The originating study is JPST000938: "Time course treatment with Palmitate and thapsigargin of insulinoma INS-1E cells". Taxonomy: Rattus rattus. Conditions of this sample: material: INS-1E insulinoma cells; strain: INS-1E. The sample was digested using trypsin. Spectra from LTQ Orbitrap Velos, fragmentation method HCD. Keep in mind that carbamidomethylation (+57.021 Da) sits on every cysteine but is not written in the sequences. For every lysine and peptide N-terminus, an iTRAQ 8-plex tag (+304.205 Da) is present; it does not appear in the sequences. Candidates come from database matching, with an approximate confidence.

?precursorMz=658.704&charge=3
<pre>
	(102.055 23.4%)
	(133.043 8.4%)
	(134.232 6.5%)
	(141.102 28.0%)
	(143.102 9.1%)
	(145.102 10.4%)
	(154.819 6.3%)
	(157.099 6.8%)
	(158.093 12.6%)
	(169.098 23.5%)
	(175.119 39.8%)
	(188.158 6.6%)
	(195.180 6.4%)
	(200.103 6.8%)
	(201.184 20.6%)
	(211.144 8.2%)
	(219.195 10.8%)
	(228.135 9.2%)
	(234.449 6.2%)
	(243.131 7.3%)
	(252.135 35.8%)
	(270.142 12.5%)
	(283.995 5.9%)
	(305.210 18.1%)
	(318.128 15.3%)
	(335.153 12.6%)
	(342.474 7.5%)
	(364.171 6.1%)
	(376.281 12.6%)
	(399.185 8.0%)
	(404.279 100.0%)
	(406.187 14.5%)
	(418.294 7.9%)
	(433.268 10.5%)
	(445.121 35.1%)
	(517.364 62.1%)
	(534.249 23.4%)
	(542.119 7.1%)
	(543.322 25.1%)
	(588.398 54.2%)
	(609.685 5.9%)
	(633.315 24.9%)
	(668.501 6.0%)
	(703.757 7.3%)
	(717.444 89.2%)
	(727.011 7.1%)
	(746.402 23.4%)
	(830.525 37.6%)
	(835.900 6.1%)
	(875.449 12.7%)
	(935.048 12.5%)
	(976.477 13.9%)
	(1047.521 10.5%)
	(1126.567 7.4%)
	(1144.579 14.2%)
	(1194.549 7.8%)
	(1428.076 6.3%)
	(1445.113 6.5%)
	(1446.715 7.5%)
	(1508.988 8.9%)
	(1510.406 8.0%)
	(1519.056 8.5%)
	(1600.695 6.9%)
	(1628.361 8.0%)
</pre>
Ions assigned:
175.119: y1
335.153: y2
406.187: y3
534.249: y4
633.315: y5
746.402: y6
875.449: y7
976.477: y8
1047.521: y9
1144.579: y10
404.279: b1
517.364: b2
588.398: b3
717.444: b4
830.525: b5
158.093: y1-NH3
318.128: y2-NH3
1126.567: y10-H2O
376.281: a1
141.102: internal PA-CO
169.098: internal PA
200.103: internal QA
211.144: internal LP
228.135: internal VQ
243.131: internal EL
252.135: internal PAT-H2O
270.142: internal PAT
399.185: internal PATE
102.055: imm(E)
133.043: imm(C(cam))
305.210: tag ion
Sequences that fit:
1. VLAELPATELVQACR | confident
Molecular formula: C79[13C]7H148N23[15N]O26S | Explained intensity: 71% | Bond coverage: 14 of 14 | Protein match: F-box protein 2 (Fbxo2, A0A8I6A9Y7) | Position in protein: 158-172 | Neutral mass: 1973.090 Da | Order not shown by the fragments: none